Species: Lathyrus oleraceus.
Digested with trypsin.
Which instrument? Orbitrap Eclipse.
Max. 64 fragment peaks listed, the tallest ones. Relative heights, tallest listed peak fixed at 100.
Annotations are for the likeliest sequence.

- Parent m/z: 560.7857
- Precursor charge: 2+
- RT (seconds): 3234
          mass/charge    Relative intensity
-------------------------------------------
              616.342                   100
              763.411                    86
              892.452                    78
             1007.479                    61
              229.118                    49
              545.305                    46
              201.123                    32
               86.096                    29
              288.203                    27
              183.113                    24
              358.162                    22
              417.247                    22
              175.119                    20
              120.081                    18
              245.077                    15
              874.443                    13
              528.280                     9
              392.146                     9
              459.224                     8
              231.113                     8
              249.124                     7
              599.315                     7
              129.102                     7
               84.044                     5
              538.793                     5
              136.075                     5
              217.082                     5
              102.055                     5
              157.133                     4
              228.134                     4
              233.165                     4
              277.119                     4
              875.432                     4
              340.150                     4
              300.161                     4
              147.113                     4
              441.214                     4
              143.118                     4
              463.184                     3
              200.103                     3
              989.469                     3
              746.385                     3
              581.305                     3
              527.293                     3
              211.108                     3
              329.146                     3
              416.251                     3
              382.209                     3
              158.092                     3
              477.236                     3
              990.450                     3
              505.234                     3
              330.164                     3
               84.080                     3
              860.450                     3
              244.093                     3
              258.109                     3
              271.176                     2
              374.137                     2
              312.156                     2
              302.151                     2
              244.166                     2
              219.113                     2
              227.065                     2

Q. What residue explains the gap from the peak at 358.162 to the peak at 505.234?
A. The gap is 147.072, which matches phenylalanine (F), residue mass 147.068.

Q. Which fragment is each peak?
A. y5 616.34; y6 763.41; y7 892.45; y8 1007.48; b2 229.12; y4 545.31; a2 201.12; immonium L/I 86.10; y2 288.20; b3 358.16; y3 417.25; y1 175.12; immonium F 120.08; internal N[Deamidated]E 245.08; y7-H2O 874.44; y4-NH3 528.28; internal N[Deamidated]EF 392.15; internal EF-CO 249.12; y5-NH3 599.32; immonium E-H2O 84.04; internal N[Deamidated]E-CO 217.08; immonium E 102.06; internal EF 277.12; y7-NH3 875.43; b3-H2O 340.15; y5-NH3++ 300.16; internal N[Deamidated]EFA 463.18; internal AQ 200.10; y8-H2O 989.47; y6-NH3 746.39; y4-H2O 527.29; b2-H2O 211.11; internal AQE 329.15; y6++ 382.21; y1-NH3 158.09; a4 477.24; y8-NH3 990.45; b4 505.23; a3 330.16; internal QE 258.11; y2-NH3 271.18; internal N[Deamidated]EF-H2O 374.14; internal FA 219.11; internal N[Deamidated]E-H2O 227.07

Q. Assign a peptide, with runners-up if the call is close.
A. LN[Deamidated]EFAQELR
Conf.: 99%
Other candidates: none close

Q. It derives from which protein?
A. Protein NLRC3 (KIW84_023345, A0A9D4YDX6, Pisum sativum), residues 166 to 174.

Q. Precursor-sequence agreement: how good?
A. The computed m/z is 560.7853; the error is therefore +0.7 ppm.

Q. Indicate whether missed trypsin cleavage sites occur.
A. Zero missed sites.